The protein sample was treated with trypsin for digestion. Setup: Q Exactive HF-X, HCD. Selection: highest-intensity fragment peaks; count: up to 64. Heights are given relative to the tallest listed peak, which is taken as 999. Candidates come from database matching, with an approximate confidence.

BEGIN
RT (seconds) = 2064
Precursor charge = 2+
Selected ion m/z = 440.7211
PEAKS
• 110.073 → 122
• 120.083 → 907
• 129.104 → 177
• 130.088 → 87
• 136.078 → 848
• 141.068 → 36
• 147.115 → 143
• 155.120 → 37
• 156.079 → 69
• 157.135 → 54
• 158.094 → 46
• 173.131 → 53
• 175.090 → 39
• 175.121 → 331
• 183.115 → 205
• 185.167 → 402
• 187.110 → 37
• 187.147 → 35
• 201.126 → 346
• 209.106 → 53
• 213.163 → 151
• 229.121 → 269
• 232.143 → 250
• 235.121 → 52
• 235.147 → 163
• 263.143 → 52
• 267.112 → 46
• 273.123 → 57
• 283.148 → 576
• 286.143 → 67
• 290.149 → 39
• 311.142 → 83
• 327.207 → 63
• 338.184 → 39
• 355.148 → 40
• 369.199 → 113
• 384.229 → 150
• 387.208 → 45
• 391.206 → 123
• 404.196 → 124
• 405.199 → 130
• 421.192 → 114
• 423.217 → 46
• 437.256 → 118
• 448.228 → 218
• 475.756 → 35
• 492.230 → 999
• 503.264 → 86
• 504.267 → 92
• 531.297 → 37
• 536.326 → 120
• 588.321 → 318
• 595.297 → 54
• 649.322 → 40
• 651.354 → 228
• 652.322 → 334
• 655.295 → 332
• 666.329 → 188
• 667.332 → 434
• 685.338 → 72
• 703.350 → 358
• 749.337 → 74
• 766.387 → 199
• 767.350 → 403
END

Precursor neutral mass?
Subtract 1.00728 from the m/z and multiply the result by 2: 879.428 Da.

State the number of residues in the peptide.
8 amino acid residues.

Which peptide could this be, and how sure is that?
IDGFGPM(+15.99)K (confidence 99%)

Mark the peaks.
120.083 Imm-F, 767.350 y7+, 703.350 y7-CH4SO+, 201.126 a2+, 652.322 y6+, 588.321 y6-CH4SO+, 229.121 b2+, 448.228 y4+, 129.104 y1-H2O+, 384.229 y4-CH4SO+, 147.115 y1+, 391.206 y3+, 130.088 y1-NH3+, 749.337 y7-H2O+, 286.143 b3+, 327.207 y3-CH4SO+, 595.297 y5+, 531.297 y5-CH4SO+

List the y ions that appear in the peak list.
y1, y3, y4, y5, y6 and y7.

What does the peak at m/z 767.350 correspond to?
You are looking at y7+ at m/z 767.350, which corresponds to the last 7 residues (DGFGPMK), charge 1+.

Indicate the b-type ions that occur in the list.
b2 and b3.